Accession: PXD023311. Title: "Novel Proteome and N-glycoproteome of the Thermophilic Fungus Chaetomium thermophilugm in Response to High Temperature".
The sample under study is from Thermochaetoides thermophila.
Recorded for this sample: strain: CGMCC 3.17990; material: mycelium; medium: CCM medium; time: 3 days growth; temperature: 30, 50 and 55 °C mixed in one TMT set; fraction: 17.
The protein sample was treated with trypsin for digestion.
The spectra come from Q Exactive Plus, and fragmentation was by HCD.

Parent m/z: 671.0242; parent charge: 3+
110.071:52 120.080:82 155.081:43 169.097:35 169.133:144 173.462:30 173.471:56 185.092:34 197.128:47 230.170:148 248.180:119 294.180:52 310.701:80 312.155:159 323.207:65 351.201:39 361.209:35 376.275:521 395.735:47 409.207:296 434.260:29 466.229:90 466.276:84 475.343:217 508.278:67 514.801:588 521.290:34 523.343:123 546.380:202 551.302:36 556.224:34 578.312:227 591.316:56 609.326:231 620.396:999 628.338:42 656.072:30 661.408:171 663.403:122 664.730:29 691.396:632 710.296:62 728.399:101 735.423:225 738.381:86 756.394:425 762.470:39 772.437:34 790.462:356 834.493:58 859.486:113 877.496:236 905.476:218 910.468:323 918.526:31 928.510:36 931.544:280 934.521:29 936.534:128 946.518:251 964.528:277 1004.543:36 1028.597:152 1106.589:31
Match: (+229.16)-MFTFPGPVDQ(+0.98)DAVK(+229.16), probability 99%
Modifications: a TMT 6/10/11-plex tag on the N-terminus, deamidation on Q10 and a TMT 6/10/11-plex tag on K14; Chemical formula: C87[13C]8H145N17[15N]2O26S; Calculated monoisotopic mass: 2010.0538 Da; Precursor mass error: -1.5 ppm; Explained intensity: 35%; Cleavages seen: 11 of 13; Source protein: Putative heat shock protein (CTHT_0042100, G0SAF6); Location: 155-168; Measured neutral mass: 2010.051 Da; Stretches of unproven order: P5-G6, D9-Q10
Ion assignments: imm(F) (120.080), intact tag (230.170), internal PVD (312.155), internal PGPV (351.201), b1 (361.209), y1 (376.275), internal PGPVD (466.229), y2 (475.343), b2 (508.278), y3 (546.380), y8++ (551.302), internal PVDQ(+0.98)D (556.224), b3-H2O (591.316), b3 (609.326), y10++ (628.338), y4 (661.408), a4 (728.399), b4-H2O (738.381), b4 (756.394), y5-H2O (772.437), y6 (905.476), b6 (910.468), y7 (1004.543), b8 (1106.589)